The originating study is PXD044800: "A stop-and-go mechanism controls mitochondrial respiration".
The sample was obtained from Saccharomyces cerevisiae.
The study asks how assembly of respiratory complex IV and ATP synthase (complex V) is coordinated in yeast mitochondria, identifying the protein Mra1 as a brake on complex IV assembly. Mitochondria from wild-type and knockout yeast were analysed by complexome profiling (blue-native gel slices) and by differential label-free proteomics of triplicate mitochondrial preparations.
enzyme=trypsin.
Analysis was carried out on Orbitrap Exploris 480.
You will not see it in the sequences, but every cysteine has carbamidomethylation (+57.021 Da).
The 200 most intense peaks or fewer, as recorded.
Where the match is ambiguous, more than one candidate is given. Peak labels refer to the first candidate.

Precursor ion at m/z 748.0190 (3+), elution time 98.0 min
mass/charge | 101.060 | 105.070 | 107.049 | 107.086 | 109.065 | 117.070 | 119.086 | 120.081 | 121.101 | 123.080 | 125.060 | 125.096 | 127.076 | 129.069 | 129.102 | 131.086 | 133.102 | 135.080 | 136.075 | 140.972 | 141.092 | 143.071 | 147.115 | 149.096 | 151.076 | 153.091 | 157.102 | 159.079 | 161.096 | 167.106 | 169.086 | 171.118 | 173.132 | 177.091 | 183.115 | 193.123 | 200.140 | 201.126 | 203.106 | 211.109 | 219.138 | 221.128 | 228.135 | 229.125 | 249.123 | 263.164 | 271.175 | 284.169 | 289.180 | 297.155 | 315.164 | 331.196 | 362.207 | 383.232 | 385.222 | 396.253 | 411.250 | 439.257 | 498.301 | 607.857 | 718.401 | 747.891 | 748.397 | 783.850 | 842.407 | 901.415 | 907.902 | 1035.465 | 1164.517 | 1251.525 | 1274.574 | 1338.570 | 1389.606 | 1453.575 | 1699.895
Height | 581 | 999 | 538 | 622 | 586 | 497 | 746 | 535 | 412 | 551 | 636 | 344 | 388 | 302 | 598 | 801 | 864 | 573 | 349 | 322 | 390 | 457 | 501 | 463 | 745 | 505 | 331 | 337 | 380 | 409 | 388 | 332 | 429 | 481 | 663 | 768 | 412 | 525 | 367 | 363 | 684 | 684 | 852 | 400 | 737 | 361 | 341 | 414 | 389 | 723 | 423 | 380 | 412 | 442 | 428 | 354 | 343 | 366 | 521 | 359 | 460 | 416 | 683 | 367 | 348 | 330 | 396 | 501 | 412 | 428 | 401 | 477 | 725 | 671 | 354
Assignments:
y1 +K 147.115
y2 +H 284.169
y3 +T 385.222
y4 +I 498.301
y8 1035.465
y9 +E 1164.517
y10 +S 1251.525
y11 +S 1338.570
y12 +D 1453.575
y13²⁺ +L 783.850
y15²⁺ +TF 907.902
b2 +IN 228.135
b3 +S 315.164
y1-H2O 129.102
y11-CH4SO 1274.574
y12-CH4SO 1389.606
b2-NH3 211.109
b3-H2O 297.155
a2 200.140
int. ITF 362.207
immonium F 120.081
Proposed peptides:
#1 INSITFLDSSENM[+15.9949]M[+15.9949]EITHK, probability 99%
PTMs: oxidation on M13 and oxidation on M14
Precursor mass error: +2.6 ppm
Share of listed intensity explained: 28%
From protein: Methyltransferase OMS1, mitochondrial (OMS1, Q06668)
Position in protein: 264-282
Neutral mass: 2241.035 Da